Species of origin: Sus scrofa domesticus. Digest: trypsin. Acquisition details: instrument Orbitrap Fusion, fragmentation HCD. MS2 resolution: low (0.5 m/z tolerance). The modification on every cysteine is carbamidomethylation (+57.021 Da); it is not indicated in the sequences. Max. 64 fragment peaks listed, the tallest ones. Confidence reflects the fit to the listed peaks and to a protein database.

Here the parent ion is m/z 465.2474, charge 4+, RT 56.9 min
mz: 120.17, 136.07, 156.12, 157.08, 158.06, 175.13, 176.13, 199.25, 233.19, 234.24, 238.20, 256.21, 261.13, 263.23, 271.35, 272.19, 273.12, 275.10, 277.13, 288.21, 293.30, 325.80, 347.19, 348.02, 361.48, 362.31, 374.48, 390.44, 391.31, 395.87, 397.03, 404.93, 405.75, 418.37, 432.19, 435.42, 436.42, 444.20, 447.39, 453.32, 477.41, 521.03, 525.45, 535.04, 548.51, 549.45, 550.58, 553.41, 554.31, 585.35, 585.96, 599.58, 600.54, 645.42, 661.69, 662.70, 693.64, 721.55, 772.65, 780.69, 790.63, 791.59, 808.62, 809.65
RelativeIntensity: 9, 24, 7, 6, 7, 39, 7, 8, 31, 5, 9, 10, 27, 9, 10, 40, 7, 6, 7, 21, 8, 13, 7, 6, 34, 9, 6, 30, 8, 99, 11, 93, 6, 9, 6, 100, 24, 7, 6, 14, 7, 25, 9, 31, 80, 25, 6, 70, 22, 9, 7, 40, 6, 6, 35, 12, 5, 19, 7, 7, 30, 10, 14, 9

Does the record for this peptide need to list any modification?
No, nothing to report.

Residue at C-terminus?
Arginine, symbol R.

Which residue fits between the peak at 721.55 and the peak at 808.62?
A difference of 87.07 is observed; it matches serine (S), residue mass 87.03.

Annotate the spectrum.
175.13 → y1
288.21 → y2
435.42 → y3
548.51 → y4
661.69 → y5
790.63 → y6
477.41 → y7²⁺
272.19 → b2
553.41 → b5
325.80 → b6²⁺
721.55 → b7
361.48 → b7²⁺
808.62 → b8
404.93 → b8²⁺
453.32 → b9²⁺
535.04 → b10²⁺
599.58 → b11²⁺
271.35 → y2-NH3
418.37 → y3-NH3
772.65 → y6-H2O
395.87 → y6²⁺ or b8-H2O²⁺
120.17 → imm(F)
136.07 → imm(Y)
436.42 → y3 isotope
549.45 → y4 isotope
554.31 → b5 isotope
662.70 → y5 isotope
791.59 → y6 isotope
809.65 → b8 isotope

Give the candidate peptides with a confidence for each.
RDSGHPASPYEIIFLR
Conf.: 99%
Other candidates: none

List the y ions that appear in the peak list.
y1, y2, y3, y4, y5, y6 and y7.

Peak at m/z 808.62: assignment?
m/z 808.62 is due to b8, that is, the first 8 residues (RDSGHPAS), charge 1+.